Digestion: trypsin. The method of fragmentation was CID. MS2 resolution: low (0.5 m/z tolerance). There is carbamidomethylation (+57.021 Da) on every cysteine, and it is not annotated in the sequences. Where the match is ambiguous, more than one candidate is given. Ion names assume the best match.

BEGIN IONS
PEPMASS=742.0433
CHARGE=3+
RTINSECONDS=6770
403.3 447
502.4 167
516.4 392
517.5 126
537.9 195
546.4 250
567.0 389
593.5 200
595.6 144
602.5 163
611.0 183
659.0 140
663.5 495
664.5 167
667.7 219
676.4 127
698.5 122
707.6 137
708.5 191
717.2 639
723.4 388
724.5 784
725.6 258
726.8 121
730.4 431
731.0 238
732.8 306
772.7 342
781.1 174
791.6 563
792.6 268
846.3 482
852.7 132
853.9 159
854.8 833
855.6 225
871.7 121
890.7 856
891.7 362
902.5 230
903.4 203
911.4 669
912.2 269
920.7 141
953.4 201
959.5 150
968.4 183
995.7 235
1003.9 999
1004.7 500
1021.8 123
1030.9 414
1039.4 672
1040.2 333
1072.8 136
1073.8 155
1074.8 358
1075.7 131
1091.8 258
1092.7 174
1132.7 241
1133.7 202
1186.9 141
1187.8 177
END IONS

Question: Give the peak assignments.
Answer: 717.2 y14^2 | 995.7 y19^2 | 1039.4 y20^2 +S | 1091.8 b10 | 611.0 b11^2 +E | 1003.9 b19^2 | 667.7 b12^2 or y13^2 | 1092.7 b10 M+1

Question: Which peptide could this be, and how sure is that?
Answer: FSAHYDAVEAELKSSTVGLVT
Conf.: 99%

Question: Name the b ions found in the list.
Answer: b10, b11 and b19.